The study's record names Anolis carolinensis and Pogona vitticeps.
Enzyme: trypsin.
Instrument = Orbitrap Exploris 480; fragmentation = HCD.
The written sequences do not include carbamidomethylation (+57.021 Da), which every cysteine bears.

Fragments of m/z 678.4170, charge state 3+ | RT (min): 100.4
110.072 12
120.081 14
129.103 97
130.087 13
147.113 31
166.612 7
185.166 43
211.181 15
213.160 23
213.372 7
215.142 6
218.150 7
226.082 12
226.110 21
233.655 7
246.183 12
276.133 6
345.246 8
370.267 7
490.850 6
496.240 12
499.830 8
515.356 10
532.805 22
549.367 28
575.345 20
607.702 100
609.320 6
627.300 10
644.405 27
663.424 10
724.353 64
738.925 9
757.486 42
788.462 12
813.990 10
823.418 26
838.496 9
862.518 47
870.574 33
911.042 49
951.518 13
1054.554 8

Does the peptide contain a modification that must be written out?
No, nothing to report.

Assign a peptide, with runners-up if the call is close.
LVPPSVDLDVKLIEGLVVK
Posterior probability: 0.99
Could also be: nothing close

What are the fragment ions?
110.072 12 unassigned
120.081 14 unassigned
129.103 97 y1-H2O
130.087 13 y1-NH3
147.113 31 y1
166.612 7 unassigned
185.166 43 a2
211.181 15 unassigned
213.160 23 b2
213.372 7 unassigned
215.142 6 unassigned
218.150 7 unassigned
226.082 12 unassigned
226.110 21 unassigned
233.655 7 unassigned
246.183 12 y2
276.133 6 unassigned
345.246 8 y3
370.267 7 unassigned
490.850 6 unassigned
496.240 12 internal PPSVD
499.830 8 y9++
515.356 10 y5
532.805 22 unassigned
549.367 28 y10++
575.345 20 y16+++
607.702 100 y17+++
609.320 6 unassigned
627.300 10 internal PSVDLD
644.405 27 y6
663.424 10 y12++
724.353 64 unassigned
738.925 9 unassigned
757.486 42 y7
788.462 12 b15++
813.990 10 y15++
823.418 26 unassigned
838.496 9 unassigned
862.518 47 y16++
870.574 33 y8
911.042 49 y17++
951.518 13 unassigned
1054.554 8 unassigned